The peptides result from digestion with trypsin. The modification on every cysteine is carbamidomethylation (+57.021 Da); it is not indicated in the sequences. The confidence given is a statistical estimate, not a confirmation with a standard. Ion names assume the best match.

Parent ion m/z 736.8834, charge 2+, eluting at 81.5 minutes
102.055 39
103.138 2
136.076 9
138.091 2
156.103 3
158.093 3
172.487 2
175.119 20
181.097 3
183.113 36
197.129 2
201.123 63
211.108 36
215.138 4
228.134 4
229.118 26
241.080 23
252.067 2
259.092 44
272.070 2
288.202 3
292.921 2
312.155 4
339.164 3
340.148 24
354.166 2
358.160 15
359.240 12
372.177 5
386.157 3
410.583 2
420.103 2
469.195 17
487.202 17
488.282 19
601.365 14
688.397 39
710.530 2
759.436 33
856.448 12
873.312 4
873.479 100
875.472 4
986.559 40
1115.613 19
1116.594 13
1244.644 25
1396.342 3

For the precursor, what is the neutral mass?
1471.752 Da, i.e. (m/z − 1.00728) × 2.

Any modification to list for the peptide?
Modifications to report: none.

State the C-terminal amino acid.
R (arginine).

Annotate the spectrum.
a1 = 102.055, y1-NH3 = 158.093, y1 = 175.119, a2 = 201.123, b2-H2O = 211.108, int. IN = 228.134, b2 = 229.118, int. EE-H2O = 241.080, int. EE = 259.092, y2 = 288.202, b3-H2O = 340.148, int. EEI-H2O = 354.166, b3 = 358.160, y3 = 359.240, int. EEI = 372.177, b4-H2O = 469.195, b4 = 487.202, y4 = 488.282, y5 = 601.365, y6 = 688.397, y7 = 759.436, y8-NH3 = 856.448, y8 = 873.479, y9 = 986.559, y10 = 1115.613, y11 = 1244.644

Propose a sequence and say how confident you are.
  EVEEINASIEALR | almost certain, 99%